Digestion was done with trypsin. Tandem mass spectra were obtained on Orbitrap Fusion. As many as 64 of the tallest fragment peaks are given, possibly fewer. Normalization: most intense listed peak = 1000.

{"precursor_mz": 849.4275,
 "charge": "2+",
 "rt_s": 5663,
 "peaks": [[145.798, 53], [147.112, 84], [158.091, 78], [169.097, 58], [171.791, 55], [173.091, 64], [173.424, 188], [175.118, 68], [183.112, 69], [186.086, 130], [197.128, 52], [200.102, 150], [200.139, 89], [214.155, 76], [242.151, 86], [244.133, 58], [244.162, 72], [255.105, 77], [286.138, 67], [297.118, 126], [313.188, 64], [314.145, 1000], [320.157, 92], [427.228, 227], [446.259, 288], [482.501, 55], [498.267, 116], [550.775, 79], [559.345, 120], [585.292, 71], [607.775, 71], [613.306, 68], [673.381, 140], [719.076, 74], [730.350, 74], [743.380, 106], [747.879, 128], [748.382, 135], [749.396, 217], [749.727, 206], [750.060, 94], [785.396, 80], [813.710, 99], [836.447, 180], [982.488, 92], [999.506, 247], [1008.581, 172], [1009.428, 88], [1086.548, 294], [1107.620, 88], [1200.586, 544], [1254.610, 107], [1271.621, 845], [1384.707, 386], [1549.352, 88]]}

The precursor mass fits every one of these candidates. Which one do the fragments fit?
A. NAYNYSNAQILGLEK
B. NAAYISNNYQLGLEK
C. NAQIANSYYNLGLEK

C (NAQIANSYYNLGLEK). b and y ion matches: 4 for A, 4 for B and 14 for C.

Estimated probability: 99%
Fragment ions: y1 at 147.112, y4 at 446.259, y5 at 559.345, y6 at 673.381, y7 at 836.447, y8 at 999.506, y9 at 1086.548, y10 at 1200.586, y11 at 1271.621, y12 at 1384.707, b2 at 186.086, b3 at 314.145, b4 at 427.228, b5 at 498.267, y8-NH3 at 982.488, y13-H2O²⁺ at 747.879, b3-NH3 at 297.118, a2 at 158.091, internal AQ at 200.102, internal QI-CO at 214.155, internal QI at 242.151, internal AQI at 313.188, y13-H2O²⁺ iso1 at 748.382